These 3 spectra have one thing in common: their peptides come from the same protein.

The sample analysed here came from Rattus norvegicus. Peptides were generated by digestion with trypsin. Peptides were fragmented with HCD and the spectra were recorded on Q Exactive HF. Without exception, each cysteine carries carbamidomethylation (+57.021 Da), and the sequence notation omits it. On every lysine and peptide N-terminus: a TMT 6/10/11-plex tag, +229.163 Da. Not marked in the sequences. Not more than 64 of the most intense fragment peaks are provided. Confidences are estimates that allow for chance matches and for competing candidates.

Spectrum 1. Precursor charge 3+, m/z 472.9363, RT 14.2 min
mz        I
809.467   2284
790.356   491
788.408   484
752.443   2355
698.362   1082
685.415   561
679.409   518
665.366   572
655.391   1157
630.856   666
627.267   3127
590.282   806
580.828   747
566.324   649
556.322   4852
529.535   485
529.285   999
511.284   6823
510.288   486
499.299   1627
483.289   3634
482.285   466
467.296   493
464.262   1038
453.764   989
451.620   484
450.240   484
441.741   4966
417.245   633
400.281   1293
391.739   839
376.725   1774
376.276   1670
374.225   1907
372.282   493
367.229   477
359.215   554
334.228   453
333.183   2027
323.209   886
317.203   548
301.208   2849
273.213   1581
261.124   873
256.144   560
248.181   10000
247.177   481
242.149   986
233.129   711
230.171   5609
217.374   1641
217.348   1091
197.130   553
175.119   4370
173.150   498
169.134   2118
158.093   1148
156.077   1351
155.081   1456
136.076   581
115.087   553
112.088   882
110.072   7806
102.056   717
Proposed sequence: SGHPGPVGPAGVR
Assignment confidence: near certain
Also possible: none
Annotated peaks:
- immonium H, 110.072
- b3, 511.284
- cleaved tag, 230.171
- y6, 556.322
- y1, 175.119
- a3, 483.289
- y8, 752.443
- y9, 809.467
- internal-PV-CO, 169.134
- b5²⁺, 333.183
- b2, 374.225
- y8²⁺, 376.725
- y5, 499.299
- internal-PG, 155.081
- y7, 655.391
- y1-NH3, 158.093
- y10²⁺, 453.764
- immonium R-NH3, 112.088
- b3²⁺, 256.144
- internal-PV, 197.130
- b1, 317.203

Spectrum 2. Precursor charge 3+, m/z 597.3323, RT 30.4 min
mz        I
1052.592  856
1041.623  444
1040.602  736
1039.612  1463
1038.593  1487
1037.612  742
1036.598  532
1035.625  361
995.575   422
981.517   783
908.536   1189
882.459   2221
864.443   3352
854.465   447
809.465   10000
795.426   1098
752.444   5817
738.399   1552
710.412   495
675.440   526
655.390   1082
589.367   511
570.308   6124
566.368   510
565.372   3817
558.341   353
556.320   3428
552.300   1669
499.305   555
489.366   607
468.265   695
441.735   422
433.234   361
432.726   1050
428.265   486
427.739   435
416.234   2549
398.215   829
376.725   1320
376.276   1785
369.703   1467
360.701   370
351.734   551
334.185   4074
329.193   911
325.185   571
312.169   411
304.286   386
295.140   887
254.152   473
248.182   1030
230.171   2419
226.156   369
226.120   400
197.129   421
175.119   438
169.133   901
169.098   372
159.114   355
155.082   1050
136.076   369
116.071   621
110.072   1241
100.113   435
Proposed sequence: GEPGPAGSVGPVGAVGPR
Assignment confidence: near certain
Also possible: none
Annotated peaks:
- y9, 809.465
- b4, 570.308
- y8, 752.444
- y6, 556.320
- b8-H2O, 864.443
- b2, 416.234
- cleaved tag, 230.171
- b8, 882.459
- b4-H2O, 552.300
- b6, 738.399
- y8²⁺, 376.725
- y10, 908.536
- b7, 795.426
- y7, 655.390
- internal-PG, 155.082
- y3, 329.193
- internal-PV-CO, 169.133
- y12, 1052.592
- b9, 981.517
- internal-PVGA, 325.185
- y5, 499.305
- y4, 428.265
- internal-VGP, 254.152
- a8, 854.465
- y1, 175.119
- y11, 995.575
- internal-PV, 197.129
- y3-NH3, 312.169
- internal-GPA, 226.120
- internal-PA, 169.098

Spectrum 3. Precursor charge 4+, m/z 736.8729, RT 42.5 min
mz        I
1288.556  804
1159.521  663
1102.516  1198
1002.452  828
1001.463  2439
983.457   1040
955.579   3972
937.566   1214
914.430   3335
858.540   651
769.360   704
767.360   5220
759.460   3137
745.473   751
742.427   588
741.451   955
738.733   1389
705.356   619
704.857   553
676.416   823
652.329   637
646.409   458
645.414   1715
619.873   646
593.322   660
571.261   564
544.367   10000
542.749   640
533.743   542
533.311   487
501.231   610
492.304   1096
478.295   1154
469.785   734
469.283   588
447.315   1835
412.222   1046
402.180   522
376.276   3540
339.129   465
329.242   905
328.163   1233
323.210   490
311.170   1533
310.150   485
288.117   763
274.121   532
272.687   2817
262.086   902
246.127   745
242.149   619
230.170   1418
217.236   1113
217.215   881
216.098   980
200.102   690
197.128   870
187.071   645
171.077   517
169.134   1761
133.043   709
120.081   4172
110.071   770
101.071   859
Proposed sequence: VYCDFSTGETCIQAQPVNTPAK
Assignment confidence: near certain
Also possible: none
Annotated peaks:
- y3, 544.367
- b4, 767.360
- immonium F, 120.081
- y7, 955.579
- y1, 376.276
- b5, 914.430
- y5, 759.460
- y3²⁺, 272.687
- b6, 1001.463
- y2, 447.315
- internal-PV-CO, 169.134
- y4, 645.414
- internal-PVN, 311.170
- cleaved tag, 230.170
- internal-QAQ, 328.163
- y7-H2O, 937.566
- b7, 1102.516
- y7²⁺, 478.295
- b2, 492.304
- internal-PVNT, 412.222
- b6-H2O, 983.457
- internal-NT, 216.098
- y5-H2O, 741.451
- b1, 329.242
- internal-TC, 262.086
- internal-PV, 197.128
- immonium Q, 101.071
- internal-CI-CO, 246.127
- y7-NH3²⁺, 469.785
- immonium C(cam), 133.043
- internal-QA, 200.102
- b8, 1159.521
- internal-GE, 187.071
- b3, 652.329
- internal-IQ, 242.149
- y7-H2O²⁺, 469.283
- y5-NH3, 742.427
- internal-CI, 274.121
- internal-CIQ, 402.180
- y4²⁺, 323.210
- y8-H2O²⁺, 533.311

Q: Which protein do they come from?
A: Collagen alpha-2(I) chain (Col1a2, P02466).

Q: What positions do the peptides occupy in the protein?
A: GEPGPAGSVGPVGAVGPR (985-1002), SGHPGPVGPAGVR (1074-1086), VYCDFSTGETCIQAQPVNTPAK (1199-1220).

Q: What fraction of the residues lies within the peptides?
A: 53 out of 1372 residues (4%).